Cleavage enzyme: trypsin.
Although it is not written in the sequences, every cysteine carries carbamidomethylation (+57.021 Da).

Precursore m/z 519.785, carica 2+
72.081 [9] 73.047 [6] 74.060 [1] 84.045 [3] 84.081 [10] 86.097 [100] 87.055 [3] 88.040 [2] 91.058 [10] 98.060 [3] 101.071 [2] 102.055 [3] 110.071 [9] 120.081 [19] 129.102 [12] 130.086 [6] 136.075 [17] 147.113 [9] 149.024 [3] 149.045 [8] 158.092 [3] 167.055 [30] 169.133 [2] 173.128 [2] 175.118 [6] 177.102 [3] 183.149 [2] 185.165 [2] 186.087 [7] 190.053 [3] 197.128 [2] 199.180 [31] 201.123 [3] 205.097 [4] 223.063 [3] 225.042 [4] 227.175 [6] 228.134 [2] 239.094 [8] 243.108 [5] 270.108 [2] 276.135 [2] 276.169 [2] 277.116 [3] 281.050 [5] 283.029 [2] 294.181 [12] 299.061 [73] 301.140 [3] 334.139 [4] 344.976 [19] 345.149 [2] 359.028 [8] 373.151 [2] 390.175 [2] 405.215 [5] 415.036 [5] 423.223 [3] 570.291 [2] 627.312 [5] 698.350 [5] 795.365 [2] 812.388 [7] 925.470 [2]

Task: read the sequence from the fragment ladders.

The precursor is at m/z 519.785, its charge is 2+, and its neutral mass is 1037.555 Da.

Take water plus a proton (19.018) as the start and read the y series from the C-terminus:
y1 147.113: +128.095 = K
y2 294.181: +147.068 = F
y3 423.223: +129.042 = E
y4 570.291: +147.068 = F
y5 627.312: +57.021 = G
y6 698.350: +71.038 = A
y7 812.388: +114.038 = N
y8 925.470: +113.082 = L/I
Gap from the last y ion to MH+: 113.09 = L/I

The peptide LLNAGFEFK is the match, with a theoretical mass of 1037.555 Da. These steps cannot tell L from I.

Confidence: 0.99
Assignments: 86.097 imm. L/I, 199.180 a2, 120.081 imm. F, 294.181 y2, 129.102 y1-H2O, 84.081 imm. K-NH3, 147.113 y1, 812.388 y7, 227.175 b2, 130.086 y1-NH3, 405.215 y3-H2O, 627.312 y5, 698.350 y6, 243.108 int NAG, 334.139 int GFE, 84.045 imm. E-H2O, 87.055 imm. N, 423.223 y3, 102.055 imm. E, 795.365 y7-NH3, 390.175 int NAGF, 570.291 y4, 925.470 y8, 276.135 int AGF, 276.169 y2-H2O